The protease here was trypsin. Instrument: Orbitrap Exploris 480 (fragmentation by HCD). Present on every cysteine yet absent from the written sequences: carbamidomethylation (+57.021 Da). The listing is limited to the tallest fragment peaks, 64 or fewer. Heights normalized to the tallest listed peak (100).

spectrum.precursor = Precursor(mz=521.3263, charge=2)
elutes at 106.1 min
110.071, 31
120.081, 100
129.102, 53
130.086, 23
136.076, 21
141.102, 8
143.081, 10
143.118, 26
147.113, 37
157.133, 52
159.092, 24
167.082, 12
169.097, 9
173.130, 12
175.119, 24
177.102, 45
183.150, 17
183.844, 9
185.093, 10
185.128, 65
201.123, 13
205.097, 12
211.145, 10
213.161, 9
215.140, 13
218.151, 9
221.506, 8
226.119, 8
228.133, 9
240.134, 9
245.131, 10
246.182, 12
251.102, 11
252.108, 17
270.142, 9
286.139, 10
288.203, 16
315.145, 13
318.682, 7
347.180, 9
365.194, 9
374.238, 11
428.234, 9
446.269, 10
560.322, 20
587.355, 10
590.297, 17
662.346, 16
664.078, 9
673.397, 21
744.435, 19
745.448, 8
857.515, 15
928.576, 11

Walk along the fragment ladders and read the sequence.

Given a precursor m/z of 521.3263 and a charge of 2+, the neutral mass equals 1040.638 Da.

y ions, from the C-terminus, starting at water plus a proton (19.018):
y1 147.113: +128.095 = K
y2 246.182: +99.069 = V
y3 374.238: +128.056 = Q
y4 560.322: +186.084 = W
y5 673.397: +113.075 = L/I
y6 744.435: +71.038 = A
y7 857.515: +113.080 = L/I
The whole peptide (MH+) lies 184.13 above the last y ion, matching a mass that would fit A + L/I

Combined: (184.13 Da)LALWQVK. These steps give only the mass of each gap. Read L as L or I.

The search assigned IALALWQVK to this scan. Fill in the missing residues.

Gap 184.13 -> IA (184.121)
Calculated mass 1040.638 Da; observed 1040.638 Da.

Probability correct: 99%
Marked peaks: 185.128 [b(2)], 129.102 [y(1)-H2O], 157.133 [a(2)], 147.113 [y(1)], 159.092 [immonium W], 130.086 [y(1)-NH3], 673.397 [y(5)], 560.322 [y(4)], 744.435 [y(6)], 857.515 [y(7)], 246.182 [y(2)], 928.576 [y(8)], 374.238 [y(3)]